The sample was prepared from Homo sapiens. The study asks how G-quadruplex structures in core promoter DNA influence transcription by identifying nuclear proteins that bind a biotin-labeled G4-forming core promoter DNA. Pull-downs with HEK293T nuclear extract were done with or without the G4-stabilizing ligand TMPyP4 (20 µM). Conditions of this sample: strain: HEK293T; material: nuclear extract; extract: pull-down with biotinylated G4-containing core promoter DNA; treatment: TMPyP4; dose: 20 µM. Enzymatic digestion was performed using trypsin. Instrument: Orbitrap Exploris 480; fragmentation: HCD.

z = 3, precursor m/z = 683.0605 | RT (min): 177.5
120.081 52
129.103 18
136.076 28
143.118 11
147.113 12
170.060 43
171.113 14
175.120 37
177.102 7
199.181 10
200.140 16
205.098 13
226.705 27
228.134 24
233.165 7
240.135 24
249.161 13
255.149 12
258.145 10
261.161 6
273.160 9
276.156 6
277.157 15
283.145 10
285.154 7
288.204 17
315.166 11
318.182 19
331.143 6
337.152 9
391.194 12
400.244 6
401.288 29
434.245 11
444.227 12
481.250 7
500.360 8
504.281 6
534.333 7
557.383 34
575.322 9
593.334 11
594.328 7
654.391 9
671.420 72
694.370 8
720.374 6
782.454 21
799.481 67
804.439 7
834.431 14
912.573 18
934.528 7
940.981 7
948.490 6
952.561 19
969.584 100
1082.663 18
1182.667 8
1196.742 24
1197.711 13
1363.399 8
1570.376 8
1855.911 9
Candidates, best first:
- GSIGFLYLNIGLQNGVLLR [99%]
Calculated mass: 2046.1626 Da | Matched intensity: 70% | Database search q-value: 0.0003 | Organism: Homo sapiens
Fragment ions: 120.081 (imm. F) | 136.076 (imm. Y) | 143.118 (int. IG-CO) | 171.113 (int. IG) | 175.120 (y(1)+) | 177.102 (int. GF-CO) | 200.140 (int. LN-CO) | 205.098 (int. GF) | 228.134 (int. LN) | 233.165 (int. FL-CO) | 240.135 (b(3)-H2O+) | 249.161 (int. LY-CO) | 258.145 (b(3)+) | 261.161 (int. FL) | 277.157 (int. LY) | 285.154 (int. NIG) | 288.204 (y(2)+) | 315.166 (b(4)+) | 318.182 (int. IGF) | 400.244 (y(7)++) | 401.288 (y(3)+) | 444.227 (b(5)-H2O+) | 500.360 (y(4)+) | 504.281 (int. LYLN) | 557.383 (y(5)+) | 575.322 (b(6)+) | 654.391 (y(6)-NH3+) | 671.420 (y(6)+) | 720.374 (b(7)-H2O+) | 782.454 (y(7)-NH3+) | 799.481 (y(7)+) | 912.573 (y(8)+) | 948.490 (b(9)-NH3+) | 952.561 (y(9)-NH3+) | 969.584 (y(9)+) | 1082.663 (y(10)+)